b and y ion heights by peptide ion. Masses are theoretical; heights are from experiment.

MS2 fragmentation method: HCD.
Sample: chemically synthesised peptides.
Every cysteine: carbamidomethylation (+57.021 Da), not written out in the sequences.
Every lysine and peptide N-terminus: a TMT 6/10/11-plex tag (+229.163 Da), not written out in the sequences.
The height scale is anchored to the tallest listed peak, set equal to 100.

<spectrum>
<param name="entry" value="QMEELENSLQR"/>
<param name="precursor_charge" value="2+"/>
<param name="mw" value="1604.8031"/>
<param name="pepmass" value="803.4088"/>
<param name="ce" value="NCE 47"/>
<productMz>175.119 303.178 358.229 416.262 489.269 503.294 617.337 618.312 746.379 747.354 859.463 860.439 988.506 989.481 1103.524 1117.548</productMz>
<relInt>83 16 100 8 36 8 15 53 7 79 8 24 4 13 4 2</relInt>
<ann>"y1" "y2" "b1" "y3" "b2" "y4" "y5" "b3" "y6" "b4" "y7" "b5" "y8" "b6" "b7" "y9"</ann>
</spectrum>

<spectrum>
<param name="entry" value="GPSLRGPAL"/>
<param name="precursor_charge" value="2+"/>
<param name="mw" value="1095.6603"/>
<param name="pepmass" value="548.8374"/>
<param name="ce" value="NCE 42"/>
<productMz>132.102 203.139 287.192 300.192 357.213 370.734 384.244 399.245 405.745 447.772 471.276 483.290 513.314 584.361 626.398 713.430 740.462 810.483 894.536</productMz>
<relInt>12 14 70 40 17 100 4 22 3 6 71 13 11 39 5 4 2 20 2</relInt>
<ann>"y1" "y2" "b1" "y3" "y4" "b5 2+" "b2" "b6 2+" "y8 2+" "b7 2+" "b3" "b8 2+" "y5" "b4" "y6" "y7" "b5" "y8" "b7"</ann>
</spectrum>

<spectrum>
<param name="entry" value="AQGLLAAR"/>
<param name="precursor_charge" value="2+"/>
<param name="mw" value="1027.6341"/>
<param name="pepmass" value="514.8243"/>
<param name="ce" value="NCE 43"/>
<productMz>175.119 246.156 300.695 301.207 317.193 429.266 430.277 486.287 543.361 599.371 600.383 712.456 728.441 783.493</productMz>
<relInt>100 10 1 31 11 22 12 77 4 98 49 42 10 16</relInt>
<ann>"y1" "y2" "y6 2+" "b1" "y3" "b2" "y4" "b3" "y5" "b4" "y6" "b5" "y7" "b6"</ann>
</spectrum>

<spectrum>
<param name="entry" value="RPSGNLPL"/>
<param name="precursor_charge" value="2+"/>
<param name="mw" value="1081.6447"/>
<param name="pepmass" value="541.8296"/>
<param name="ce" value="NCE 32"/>
<productMz>229.155 314.192 342.239 371.214 386.271 427.756 476.282 741.421 854.505</productMz>
<relInt>100 1 3 23 5 32 20 7 13</relInt>
<ann>"y2" "b4 2+" "y3" "b5 2+" "b1" "b6 2+" "b7 2+" "b5" "b6"</ann>
</spectrum>